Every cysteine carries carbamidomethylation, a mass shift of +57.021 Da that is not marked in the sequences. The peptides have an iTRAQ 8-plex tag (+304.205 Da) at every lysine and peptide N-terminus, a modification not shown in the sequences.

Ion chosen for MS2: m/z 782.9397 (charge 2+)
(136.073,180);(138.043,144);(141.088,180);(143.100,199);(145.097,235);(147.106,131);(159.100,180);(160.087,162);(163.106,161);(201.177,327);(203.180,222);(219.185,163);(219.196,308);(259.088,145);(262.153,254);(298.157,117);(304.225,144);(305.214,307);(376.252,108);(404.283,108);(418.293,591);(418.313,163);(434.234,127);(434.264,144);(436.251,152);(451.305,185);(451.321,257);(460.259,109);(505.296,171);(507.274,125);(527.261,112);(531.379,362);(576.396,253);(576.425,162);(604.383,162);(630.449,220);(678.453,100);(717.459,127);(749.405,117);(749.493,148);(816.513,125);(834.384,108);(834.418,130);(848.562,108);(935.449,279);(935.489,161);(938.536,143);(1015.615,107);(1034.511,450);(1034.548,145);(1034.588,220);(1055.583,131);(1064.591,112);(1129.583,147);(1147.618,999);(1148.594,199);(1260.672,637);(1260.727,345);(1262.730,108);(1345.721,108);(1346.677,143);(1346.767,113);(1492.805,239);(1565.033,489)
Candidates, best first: {"IIVTGGSLEESR": 0.60}
Measured neutral mass: 1563.865 Da
Peaks accounted for:
* 262.153 = y2
* 305.214 = tag ion
* 418.293 = b1
* 531.379 = b2
* 630.449 = b3
* 834.384 = y8
* 935.449 = y9
* 1034.511 = y10
* 1129.583 = y11-H2O
* 1147.618 = y11

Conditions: Sample source (organism): Arachis hypogaea. Sample details: run type: fraction series; material: shell; extract: high-pH reversed-phase peptide fraction; itraq channels: mixed treatment conditions. The proteins underwent trypsin digestion. The instrument used was TripleTOF 5600.